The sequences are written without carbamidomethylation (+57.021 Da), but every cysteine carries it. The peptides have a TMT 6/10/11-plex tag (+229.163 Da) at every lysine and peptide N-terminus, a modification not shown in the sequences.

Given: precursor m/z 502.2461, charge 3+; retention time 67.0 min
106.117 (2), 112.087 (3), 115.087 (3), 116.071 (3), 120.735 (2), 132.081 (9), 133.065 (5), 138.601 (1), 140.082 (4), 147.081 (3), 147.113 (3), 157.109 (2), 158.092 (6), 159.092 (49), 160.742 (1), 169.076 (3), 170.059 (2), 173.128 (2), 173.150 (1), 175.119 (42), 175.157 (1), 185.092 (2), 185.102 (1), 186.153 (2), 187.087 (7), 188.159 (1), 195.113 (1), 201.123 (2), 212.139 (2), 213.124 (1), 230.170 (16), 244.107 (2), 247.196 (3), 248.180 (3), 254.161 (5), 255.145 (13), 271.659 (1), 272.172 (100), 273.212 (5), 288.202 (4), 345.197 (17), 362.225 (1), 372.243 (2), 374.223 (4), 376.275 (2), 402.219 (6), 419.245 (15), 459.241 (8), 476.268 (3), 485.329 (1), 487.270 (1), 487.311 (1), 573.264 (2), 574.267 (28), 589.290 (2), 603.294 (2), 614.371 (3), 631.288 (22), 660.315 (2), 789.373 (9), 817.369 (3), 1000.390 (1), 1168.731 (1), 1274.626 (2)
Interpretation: DNDGWLTSDPR
Posterior probability: 0.99
Chemical formula: C61[13C]4H98N17[15N]O23; Calculated monoisotopic mass: 1503.7157 Da; Error: +0.5 ppm; Matched intensity: 71%; Bond coverage: 7 of 10; Taxon: Homo sapiens; Precursor neutral mass: 1503.716 Da; Residues whose order the peaks leave open: L6-D9
Annotated peaks: y2 (272.172) | imm. W (159.092) | y1 (175.119) | b3 (574.267) | b4 (631.288) | b1 (345.197) | intact tag (230.170) | y2-NH3 (255.145) | a5 (789.373) | b2 (459.241) | y1-NH3 (158.092) | y2-H2O (254.161) | imm. R-NH3 (112.087) | b5 (817.369) | a4 (603.294) | y1-H2O (157.109) | int. GW (244.107)

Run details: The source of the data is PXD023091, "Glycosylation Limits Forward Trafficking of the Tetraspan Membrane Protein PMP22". Organism of origin: Homo sapiens. Recorded for this sample: strain: HEK293; material: cell lysate; treatment: anti-myc co-immunoprecipitation (PMP22 bait); extract: anti-myc immunoprecipitate; method: TMT 6-plex, MudPIT LC-MS/MS. The enzyme used for digestion was trypsin. Peptides were fragmented with HCD.